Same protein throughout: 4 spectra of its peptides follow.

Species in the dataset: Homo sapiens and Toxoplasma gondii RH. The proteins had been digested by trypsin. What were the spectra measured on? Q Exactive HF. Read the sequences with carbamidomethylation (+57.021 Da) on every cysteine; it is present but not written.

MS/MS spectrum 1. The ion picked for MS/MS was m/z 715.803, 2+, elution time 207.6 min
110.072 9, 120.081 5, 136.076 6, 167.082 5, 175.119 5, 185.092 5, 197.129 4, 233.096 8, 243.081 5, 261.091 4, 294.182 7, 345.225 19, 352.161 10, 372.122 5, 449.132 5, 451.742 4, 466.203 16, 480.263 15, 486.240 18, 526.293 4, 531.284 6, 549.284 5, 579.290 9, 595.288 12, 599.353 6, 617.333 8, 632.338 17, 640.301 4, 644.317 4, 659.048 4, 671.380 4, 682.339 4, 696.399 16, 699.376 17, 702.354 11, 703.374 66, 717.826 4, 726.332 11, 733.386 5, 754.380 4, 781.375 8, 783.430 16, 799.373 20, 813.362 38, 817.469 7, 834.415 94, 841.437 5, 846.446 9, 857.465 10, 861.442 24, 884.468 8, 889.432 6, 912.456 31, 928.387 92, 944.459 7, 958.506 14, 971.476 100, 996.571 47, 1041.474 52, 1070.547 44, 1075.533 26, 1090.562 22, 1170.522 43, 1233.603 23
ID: EMEIDSMDWFK
Reliability: 99%
Competing matches: none
Ions assigned: 294.182 y2; 480.263 y3; 595.288 y4; 726.332 y5; 813.362 y6; 928.387 y7; 1041.474 y8; 1170.522 y9; 261.091 b2; 243.081 b2-H2O; 372.122 b3-H2O; 233.096 a2; 449.132 DSMD internal; 120.081 imm(F)
Probable second peptide in the scan: DVHNIYGLYVHMATADGLR/3 at m/z 715.70, with 175.119 y1; 345.225 y3; 352.161 b3; 466.203 b4; 579.290 b5; 632.338 y6; 703.374 y7; 799.373 b7; 834.415 y8; 912.456 b8; 971.476 y9; 1070.547 y10; 1233.603 y11

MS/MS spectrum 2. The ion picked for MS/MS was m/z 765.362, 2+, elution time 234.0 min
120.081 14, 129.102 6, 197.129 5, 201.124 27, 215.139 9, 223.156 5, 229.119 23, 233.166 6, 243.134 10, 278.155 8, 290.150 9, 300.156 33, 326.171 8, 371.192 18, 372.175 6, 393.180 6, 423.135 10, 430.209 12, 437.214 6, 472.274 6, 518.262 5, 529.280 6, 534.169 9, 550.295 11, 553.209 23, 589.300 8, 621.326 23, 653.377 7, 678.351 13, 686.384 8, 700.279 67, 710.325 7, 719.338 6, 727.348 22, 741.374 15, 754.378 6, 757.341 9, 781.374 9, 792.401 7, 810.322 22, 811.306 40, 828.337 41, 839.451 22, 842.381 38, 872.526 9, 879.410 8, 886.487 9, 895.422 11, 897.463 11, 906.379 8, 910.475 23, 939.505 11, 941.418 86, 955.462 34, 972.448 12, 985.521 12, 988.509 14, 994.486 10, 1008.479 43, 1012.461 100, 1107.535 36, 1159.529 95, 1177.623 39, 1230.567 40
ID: DIAAFALQFCDMK
Reliability: 99%
Competing matches: none
Ions assigned: 278.155 y2; 393.180 y3; 553.209 y4; 700.279 y5; 828.337 y6; 941.418 y7; 1012.461 y8; 1159.529 y9; 1230.567 y10; 229.119 b2; 300.156 b3; 371.192 b4; 518.262 b5; 589.300 b6; 129.102 y1-H2O; 810.322 y6-H2O; 811.306 y6-NH3; 201.124 a2; 290.150 AAF internal; 423.135 FCD internal; 120.081 imm(F)

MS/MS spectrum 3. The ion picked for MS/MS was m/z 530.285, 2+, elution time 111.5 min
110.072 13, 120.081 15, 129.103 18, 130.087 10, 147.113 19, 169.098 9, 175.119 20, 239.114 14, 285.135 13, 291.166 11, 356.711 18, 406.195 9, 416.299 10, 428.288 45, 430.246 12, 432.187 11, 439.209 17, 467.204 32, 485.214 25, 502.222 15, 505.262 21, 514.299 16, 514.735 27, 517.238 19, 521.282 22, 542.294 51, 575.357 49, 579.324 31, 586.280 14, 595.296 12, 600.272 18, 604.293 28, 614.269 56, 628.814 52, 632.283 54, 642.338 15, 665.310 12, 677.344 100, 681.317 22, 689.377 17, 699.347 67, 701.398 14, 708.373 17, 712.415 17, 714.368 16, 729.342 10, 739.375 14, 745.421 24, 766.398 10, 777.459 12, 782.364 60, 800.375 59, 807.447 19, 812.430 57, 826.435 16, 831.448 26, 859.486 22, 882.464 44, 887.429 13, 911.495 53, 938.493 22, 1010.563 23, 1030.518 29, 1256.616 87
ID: EAFHFPAIK
Reliability: 99%
Competing matches: none
Ions assigned: 147.113 y1; 428.288 y4; 575.357 y5; 712.415 y6; 356.711 y6^2+; 859.486 y7; 430.246 y7^2+; 485.214 b4; 632.283 b5; 729.342 b6; 800.375 b7; 129.103 y1-H2O; 130.087 y1-NH3; 467.204 b4-H2O; 614.269 b5-H2O; 782.364 b7-H2O; 604.293 a5; 521.282 precursor-H2O^2+; 110.072 imm(H); 120.081 imm(F)

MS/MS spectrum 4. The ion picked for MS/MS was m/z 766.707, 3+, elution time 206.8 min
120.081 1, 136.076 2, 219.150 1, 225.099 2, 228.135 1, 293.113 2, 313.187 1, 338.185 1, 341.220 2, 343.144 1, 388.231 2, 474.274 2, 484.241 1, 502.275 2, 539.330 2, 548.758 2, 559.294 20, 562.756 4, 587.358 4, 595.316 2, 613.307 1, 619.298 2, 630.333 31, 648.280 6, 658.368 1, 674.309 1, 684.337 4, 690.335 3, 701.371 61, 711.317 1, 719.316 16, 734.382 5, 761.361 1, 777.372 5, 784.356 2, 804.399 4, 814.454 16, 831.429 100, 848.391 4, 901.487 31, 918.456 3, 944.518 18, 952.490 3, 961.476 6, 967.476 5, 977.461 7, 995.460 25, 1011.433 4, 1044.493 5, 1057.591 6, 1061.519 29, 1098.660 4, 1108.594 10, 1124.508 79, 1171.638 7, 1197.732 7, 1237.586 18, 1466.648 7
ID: FFSHEAIYEICSIAAGNGVGR
Reliability: 99%
Competing matches: none
Ions assigned: 388.231 y4; 502.275 y5; 559.294 y6; 630.333 y7; 701.371 y8; 814.454 y9; 901.487 y10; 1061.519 y11; 648.280 b5; 719.316 b6; 995.460 b8; 1124.508 b9; 562.756 b9^2+; 1237.586 b10; 619.298 b10^2+; 613.307 y7-NH3; 684.337 y8-NH3; 1044.493 y11-NH3; 977.461 b8-H2O; 1466.648 b12-H2O; 225.099 SH internal; 293.113 YE internal; 313.187 IAAG internal; 120.081 imm(F); 136.076 imm(Y)

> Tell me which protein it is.
phosphoglucomutase (alpha-D-glucose-1,6-bisphosphate-dependent) (BN1205_033350, A0A0F7USE7, Toxoplasma gondii).

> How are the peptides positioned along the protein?
FFSHEAIYEICSIAAGNGVGR (91-111), EAFHFPAIK (226-234), EMEIDSMDWFK (540-550), DIAAFALQFCDMK (613-625).

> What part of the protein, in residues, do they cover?
54 of 637 residues (8%).